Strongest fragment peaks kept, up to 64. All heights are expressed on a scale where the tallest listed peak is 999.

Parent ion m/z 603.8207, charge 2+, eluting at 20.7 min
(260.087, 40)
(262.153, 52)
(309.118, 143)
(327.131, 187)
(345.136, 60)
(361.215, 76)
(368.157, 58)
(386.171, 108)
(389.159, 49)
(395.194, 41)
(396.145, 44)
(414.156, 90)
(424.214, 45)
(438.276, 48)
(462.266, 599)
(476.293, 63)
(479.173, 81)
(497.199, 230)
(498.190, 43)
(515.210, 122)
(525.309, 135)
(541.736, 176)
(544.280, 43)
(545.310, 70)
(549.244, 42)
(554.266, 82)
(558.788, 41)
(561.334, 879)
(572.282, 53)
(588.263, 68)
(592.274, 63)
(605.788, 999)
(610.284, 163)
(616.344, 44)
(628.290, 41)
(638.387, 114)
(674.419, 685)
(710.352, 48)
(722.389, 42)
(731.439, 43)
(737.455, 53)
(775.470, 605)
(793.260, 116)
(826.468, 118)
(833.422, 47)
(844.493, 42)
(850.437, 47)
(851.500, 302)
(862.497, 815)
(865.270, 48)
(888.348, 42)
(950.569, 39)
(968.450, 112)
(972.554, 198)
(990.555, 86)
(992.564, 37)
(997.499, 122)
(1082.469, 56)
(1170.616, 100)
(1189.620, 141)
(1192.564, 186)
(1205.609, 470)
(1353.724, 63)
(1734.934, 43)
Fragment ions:
- y2, 262.15
- b3-H2O, 327.13
- b3, 345.14
- y3, 361.22
- b4-H2O, 414.16
- y4, 462.27
- b5-H2O, 515.21
- y5, 561.33
- b6-H2O, 628.29
- y6, 674.42
- y7, 775.47
- y8-H2O, 844.49
- y8, 862.50
- y9-H2O, 972.55
- y9, 990.56
Candidate sequences:
- ESQSTIVTVSR - confident
Mods: none
Calculated mass: 1205.6252 Da
Precursor mass error: +1.4 ppm
Explained intensity: 46%
Bond coverage: 8 of 10
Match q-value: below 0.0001
From protein: Acetolactate synthase small subunit (SAMN05444388_110125, A0A1M5ST35)
Position in protein: 111-121
Measured neutral mass: 1205.627 Da

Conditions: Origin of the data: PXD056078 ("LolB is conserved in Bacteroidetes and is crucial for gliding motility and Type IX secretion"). The sample under study is from Flavobacterium johnsoniae. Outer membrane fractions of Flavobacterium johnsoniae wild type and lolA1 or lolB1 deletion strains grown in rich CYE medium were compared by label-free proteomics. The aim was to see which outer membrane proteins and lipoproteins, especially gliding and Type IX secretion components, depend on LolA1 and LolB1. Digest: trypsin. Data were collected on timsTOF Pro.